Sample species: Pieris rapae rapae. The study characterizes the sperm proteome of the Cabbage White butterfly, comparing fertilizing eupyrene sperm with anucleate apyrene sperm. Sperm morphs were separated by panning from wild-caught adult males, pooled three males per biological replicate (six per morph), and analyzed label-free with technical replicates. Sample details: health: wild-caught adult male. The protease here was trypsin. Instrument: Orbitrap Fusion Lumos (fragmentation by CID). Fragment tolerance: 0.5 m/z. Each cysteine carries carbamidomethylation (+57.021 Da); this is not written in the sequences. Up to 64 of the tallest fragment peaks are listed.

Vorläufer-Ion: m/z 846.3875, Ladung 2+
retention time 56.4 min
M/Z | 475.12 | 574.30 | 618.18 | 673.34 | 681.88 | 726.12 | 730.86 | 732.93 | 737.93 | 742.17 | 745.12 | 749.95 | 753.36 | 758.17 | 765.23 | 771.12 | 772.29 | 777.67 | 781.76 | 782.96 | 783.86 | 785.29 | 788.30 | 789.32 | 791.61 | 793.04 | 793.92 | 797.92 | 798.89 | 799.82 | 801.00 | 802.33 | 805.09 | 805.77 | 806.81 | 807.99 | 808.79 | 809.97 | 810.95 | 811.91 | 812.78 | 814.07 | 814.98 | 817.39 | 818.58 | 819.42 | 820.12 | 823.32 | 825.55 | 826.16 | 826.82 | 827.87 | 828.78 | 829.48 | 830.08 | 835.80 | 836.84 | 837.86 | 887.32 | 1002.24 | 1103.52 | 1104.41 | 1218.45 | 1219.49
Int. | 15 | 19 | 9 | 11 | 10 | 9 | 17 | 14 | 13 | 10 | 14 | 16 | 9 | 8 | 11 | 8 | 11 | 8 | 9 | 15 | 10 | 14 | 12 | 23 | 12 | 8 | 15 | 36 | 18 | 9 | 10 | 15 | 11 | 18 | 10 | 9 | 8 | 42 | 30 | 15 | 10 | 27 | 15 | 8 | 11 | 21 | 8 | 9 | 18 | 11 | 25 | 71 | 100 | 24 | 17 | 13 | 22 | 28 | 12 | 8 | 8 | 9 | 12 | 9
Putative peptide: CALEDTDDVVVHYR
How sure: probable, 90%
Not ruled out: none found
PTMs: only the fixed ones | Calculated monoisotopic mass: 1690.7621 Da | Share of listed intensity explained: 11% | Bond coverage: 8 of 13 | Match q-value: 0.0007 | Order not shown by the fragments: C1-A2, L3-E4, T6-D7, H12-R14
Fragment annotation: 475.12 is y3, 574.30 is y4, 673.34 is y5, 772.29 is y6, 887.32 is y7, 1103.52 is y9, 1218.45 is y10, 730.86 is y12²⁺, 1219.49 is y10 13C